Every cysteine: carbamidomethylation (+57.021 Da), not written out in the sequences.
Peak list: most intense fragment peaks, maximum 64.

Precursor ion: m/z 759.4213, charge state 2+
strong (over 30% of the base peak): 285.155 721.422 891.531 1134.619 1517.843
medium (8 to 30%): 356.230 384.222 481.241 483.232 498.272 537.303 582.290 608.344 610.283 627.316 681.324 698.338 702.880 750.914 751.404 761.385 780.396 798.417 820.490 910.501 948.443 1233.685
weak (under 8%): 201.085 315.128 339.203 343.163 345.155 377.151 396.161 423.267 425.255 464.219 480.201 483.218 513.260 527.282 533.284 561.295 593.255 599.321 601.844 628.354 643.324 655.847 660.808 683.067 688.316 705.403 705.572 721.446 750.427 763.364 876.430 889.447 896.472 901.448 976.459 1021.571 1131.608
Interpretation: LGNVNEAVLANYLK [very strong]
Share of listed intensity explained: 68%; Bonds covered: 10 of 13; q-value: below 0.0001; Protein match: Flagellar motor switch protein FliG (fliG, Q04955); Location: 116-129; Organism: Caulobacter vibrioides; Order not fixed by the main ion series: G2-N3, Y12-K14
Interpreted peaks: 285.155 [b3] | 315.128 [int NEA] | 343.163 [int VNE] | 356.230 [a4] | 384.222 [b4] | 423.267 [y3] | 481.241 [b5-NH3] | 498.272 [b5] | 537.303 [y4] | 608.344 [y5] | 610.283 [b6-NH3] | 627.316 [b6] | 681.324 [b7-NH3] | 698.338 [b7] | 702.880 [y13^2] | 721.422 [y6] | 750.427 [p-H2O^2] | 750.914 [p-NH3^2] | 780.396 [b8-NH3] | 820.490 [y7] | 891.531 [y8] | 910.501 [b9] | 1134.619 [y10] | 1233.685 [y11] | 1517.843 [p]

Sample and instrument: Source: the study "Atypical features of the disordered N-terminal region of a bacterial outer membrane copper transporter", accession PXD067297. Biological source: Caulobacter vibrioides NA1000. Caulobacter vibrioides strains with mutated or truncated PcoB (outer membrane copper transporter) and PcoA were compared by proteomics of periplasmic/outer membrane fractions. The study asks how the PcoB N-terminal domain affects PcoA and PcoB abundance and stability. Recorded for this sample: strain: NA1000; medium: PYE. For digestion, trypsin was used. The instrument used was timsTOF Pro.